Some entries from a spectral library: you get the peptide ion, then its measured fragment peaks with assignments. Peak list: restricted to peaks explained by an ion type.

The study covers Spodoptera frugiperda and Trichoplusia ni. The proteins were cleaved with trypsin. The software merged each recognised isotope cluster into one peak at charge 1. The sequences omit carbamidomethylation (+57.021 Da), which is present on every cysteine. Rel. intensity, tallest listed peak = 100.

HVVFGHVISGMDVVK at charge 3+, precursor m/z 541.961
(677.353,100) [b6]
(848.458,50) [y8]
(1279.624,40) [b12]
(735.372,39) [y7]
(649.358,34) [a6]
(540.294,31) [b5]
(776.421,30) [b7]
(237.135,21) [b2]
(209.140,18) [a2]
(1623.876,17) [precursor]
(147.113,15) [y1]
(947.520,12) [y9]
(246.182,9) [y2]
(129.102,7) [y1-H2O]
(130.086,7) [y1-NH3]
(391.130,6) [SGMD internal]
(648.343,6) [y6]
(694.381,6) [y13²⁺]
(120.081,5) [imm F]
(441.226,5) [VFGH internal]
(345.252,5) [y3]
(1015.550,4) [b10-H2O]
(445.257,3) [b8²⁺]
(336.206,2) [b3]
(318.197,2) [b3-H2O]
Certainty: 99%

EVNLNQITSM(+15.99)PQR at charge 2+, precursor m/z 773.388
(325.149,100) [b3-H2O]
(1026.535,96) [y9-CH4SO]
(1090.528,87) [y9]
(735.342,87) [y6]
(671.353,76) [y6-CH4SO]
(848.431,69) [y7]
(400.231,59) [y3]
(343.162,51) [b3]
(912.494,51) [b8]
(201.123,46) [a2]
(570.297,37) [b5]
(200.141,33) [NL-CO internal]
(211.108,21) [b2-H2O]
(229.117,18) [b2]
(1203.622,16) [y10]
(228.135,15) [NL internal]
(634.302,14) [y5]
(438.232,12) [b4-H2O]
(175.120,11) [y1]
(1073.502,11) [y9-NH3]
(303.176,10) [y2]
Certainty: 99%

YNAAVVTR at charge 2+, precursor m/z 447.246
(616.379,100) [y6]
(136.076,77) [imm Y]
(474.304,63) [y4]
(730.422,56) [y7]
(545.341,55) [y5]
(278.114,37) [b2]
(375.236,31) [y3]
(261.087,15) [b2-NH3]
(713.395,14) [y7-NH3]
(349.151,12) [b3]
(175.119,11) [y1]
(259.140,9) [y2-NH3]
(250.119,7) [a2]
(276.167,7) [y2]
(358.209,6) [y3-NH3]
(332.124,6) [b3-NH3]
(403.161,5) [b4-NH3]
(242.150,4) [AAV internal]
(186.088,4) [NA internal]
(158.093,4) [y1-NH3]
(257.125,3) [NAA internal]
(457.280,2) [y4-NH3]
(201.124,2) [VT internal]
(420.186,2) [b4]
(599.355,1) [y6-NH3]
(199.145,1) [VV internal]
Certainty: 99%

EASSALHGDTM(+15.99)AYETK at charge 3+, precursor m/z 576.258
(1168.498,100) [y10]
(1526.676,83) [y14]
(1031.439,65) [y9]
(248.161,63) [y2]
(611.305,62) [y5]
(967.441,49) [y9-CH4SO]
(173.093,47) [a2]
(1439.650,35) [y13]
(183.076,34) [b2-H2O]
(540.267,31) [y4]
(641.296,27) [y11²⁺]
(359.191,26) [y3-H2O]
(129.102,25) [y1-H2O]
(136.076,20) [imm Y]
(850.371,20) [b9-H2O]
(201.087,13) [b2]
(147.113,13) [y1]
(676.819,12) [y12²⁺]
(377.204,10) [y3]
(270.109,10) [b3-H2O]
(859.379,10) [y7]
(130.086,9) [y1-NH3]
(668.306,9) [y12-NH3²⁺]
(230.148,8) [y2-H2O]
(409.220,8) [SALH internal]
(322.186,6) [ALH internal]
Certainty: 99%

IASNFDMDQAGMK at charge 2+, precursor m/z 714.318
(895.368,100) [y8]
(1243.506,95) [y11]
(185.128,79) [b2]
(157.133,56) [a2]
(780.337,53) [y7]
(1042.441,52) [y9]
(534.272,28) [y5]
(406.211,25) [y4]
(147.113,20) [y1]
(649.305,19) [y6]
(335.174,19) [y3]
(202.083,17) [SN internal]
Certainty: 99%

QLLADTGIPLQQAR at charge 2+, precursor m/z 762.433
(712.411,100) [y6]
(1169.626,62) [y11]
(1098.588,43) [y10]
(983.565,42) [y9]
(882.516,35) [y8]
(214.155,24) [a2]
(338.207,18) [b3-NH3]
(242.150,17) [b2]
(355.234,14) [b3]
(224.140,9) [b2-H2O]
(175.119,8) [y1]
(695.390,7) [y6-NH3]
(825.495,6) [y7]
(337.221,4) [b3-H2O]
(225.123,3) [b2-NH3]
(1151.622,3) [y11-H2O]
(523.288,3) [b5-H2O]
(524.275,2) [b5-NH3]
(502.270,2) [y4]
(1081.565,2) [y10-NH3]
(409.247,2) [b4-NH3]
(300.156,2) [LAD internal]
(171.113,2) [GI internal]
Certainty: 99%